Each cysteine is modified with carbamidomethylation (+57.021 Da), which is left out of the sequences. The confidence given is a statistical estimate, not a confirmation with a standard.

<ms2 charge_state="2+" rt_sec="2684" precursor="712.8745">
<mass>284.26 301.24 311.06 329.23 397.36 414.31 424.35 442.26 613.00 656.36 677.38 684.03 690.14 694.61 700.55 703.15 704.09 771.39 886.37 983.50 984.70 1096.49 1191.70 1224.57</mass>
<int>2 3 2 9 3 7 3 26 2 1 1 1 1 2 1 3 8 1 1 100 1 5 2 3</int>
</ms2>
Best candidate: ISGAIPDSFGFVSK (firm, 99%)
Mods: none
Molecular formula: C66H101N15O20
Bonds covered: 4 of 13
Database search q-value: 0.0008
Order taken from the database: I1-S2, G3-A4, P6-D7, S8-K14
Fragment annotation:
* 983.50 = y9
* 442.26 = b5
* 329.23 = b4
* 704.09 = parent-H2O²⁺
* 414.31 = a5
* 1096.49 = y10
* 424.35 = b5-H2O
* 1224.57 = y12
* 301.24 = a4
* 613.00 = y12²⁺
* 311.06 = b4-H2O
* 771.39 = y7

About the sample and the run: Enzyme used for proteolysis: trypsin. Data acquired on LTQ Orbitrap. Low-resolution MS/MS; allow 0.5 m/z on fragment masses.